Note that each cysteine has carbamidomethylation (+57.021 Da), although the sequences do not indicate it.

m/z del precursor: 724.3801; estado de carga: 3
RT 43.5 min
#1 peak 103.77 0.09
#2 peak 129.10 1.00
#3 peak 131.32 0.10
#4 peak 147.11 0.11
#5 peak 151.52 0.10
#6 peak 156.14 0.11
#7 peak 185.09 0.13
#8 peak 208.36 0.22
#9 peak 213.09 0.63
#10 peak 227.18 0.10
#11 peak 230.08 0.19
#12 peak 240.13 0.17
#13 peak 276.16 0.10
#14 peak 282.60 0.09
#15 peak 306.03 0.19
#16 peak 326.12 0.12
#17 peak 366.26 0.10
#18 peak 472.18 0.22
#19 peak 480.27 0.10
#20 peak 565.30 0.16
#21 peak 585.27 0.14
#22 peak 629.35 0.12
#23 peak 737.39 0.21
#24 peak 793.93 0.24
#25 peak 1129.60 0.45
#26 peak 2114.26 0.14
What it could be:
  [+26.0157]-EGMQLISEKPETEAVVKEK, 40%
Peak assignments:
#1 peak 103.77 0.09 ?
#2 peak 129.10 1.00 y1-H2O
#3 peak 131.32 0.10 ?
#4 peak 147.11 0.11 y1
#5 peak 151.52 0.10 ?
#6 peak 156.14 0.11 ?
#7 peak 185.09 0.13 a2
#8 peak 208.36 0.22 ?
#9 peak 213.09 0.63 b2
#10 peak 227.18 0.10 LI internal
#11 peak 230.08 0.19 ?
#12 peak 240.13 0.17 ?
#13 peak 276.16 0.10 y2
#14 peak 282.60 0.09 ?
#15 peak 306.03 0.19 ?
#16 peak 326.12 0.12 b3-H2O
#17 peak 366.26 0.10 ?
#18 peak 472.18 0.22 b4
#19 peak 480.27 0.10 ?
#20 peak 565.30 0.16 y10²⁺
#21 peak 585.27 0.14 b5
#22 peak 629.35 0.12 y11²⁺
#23 peak 737.39 0.21 y13²⁺
#24 peak 793.93 0.24 y14²⁺
#25 peak 1129.60 0.45 y10
#26 peak 2114.26 0.14 ?

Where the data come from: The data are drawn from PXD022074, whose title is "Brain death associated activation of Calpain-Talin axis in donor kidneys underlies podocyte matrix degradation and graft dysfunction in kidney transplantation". The sample comes from Homo sapiens. Protease used: trypsin. Instrument = Q Exactive HF.